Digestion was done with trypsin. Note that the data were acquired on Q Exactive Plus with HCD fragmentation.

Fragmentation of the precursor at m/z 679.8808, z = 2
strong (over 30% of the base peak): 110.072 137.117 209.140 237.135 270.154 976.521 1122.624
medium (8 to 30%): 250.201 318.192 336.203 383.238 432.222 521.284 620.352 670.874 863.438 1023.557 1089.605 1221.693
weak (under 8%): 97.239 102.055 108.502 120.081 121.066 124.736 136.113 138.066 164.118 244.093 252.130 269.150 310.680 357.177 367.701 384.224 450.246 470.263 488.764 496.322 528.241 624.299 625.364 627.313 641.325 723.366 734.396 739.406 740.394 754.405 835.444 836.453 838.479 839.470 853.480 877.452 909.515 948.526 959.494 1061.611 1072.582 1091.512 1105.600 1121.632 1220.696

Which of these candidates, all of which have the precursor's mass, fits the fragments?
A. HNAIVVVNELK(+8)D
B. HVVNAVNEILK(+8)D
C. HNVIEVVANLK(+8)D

B
Matched b and y ions by option: 6 for A, 23 for B and 6 for C.

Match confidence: almost certain
Annotated peaks: 102.055 -> immonium E, 110.072 -> immonium H, 209.140 -> a2, 237.135 -> b2, 244.093 -> internal NE, 250.201 -> internal LK(+8), 270.154 -> y2, 310.680 -> b6^2, 318.192 -> b3-H2O, 336.203 -> b3, 357.177 -> internal NEI, 367.701 -> b7^2, 383.238 -> y3, 384.224 -> internal VVNA, 432.222 -> b8^2, 450.246 -> b4, 470.263 -> internal NEIL, 488.764 -> b9^2, 496.322 -> y4, 521.284 -> b5, 620.352 -> b6, 625.364 -> y5, 670.874 -> precursor-H2O^2, 734.396 -> b7, 739.406 -> y6, 835.444 -> a8, 836.453 -> a8 13C, 838.479 -> y7, 863.438 -> b8, 909.515 -> y8, 948.526 -> a9, 959.494 -> b9-NH3, 976.521 -> b9, 1023.557 -> y9, 1061.611 -> a10, 1072.582 -> b10-NH3, 1089.605 -> b10, 1105.600 -> y10-NH3, 1122.624 -> y10, 1221.693 -> y11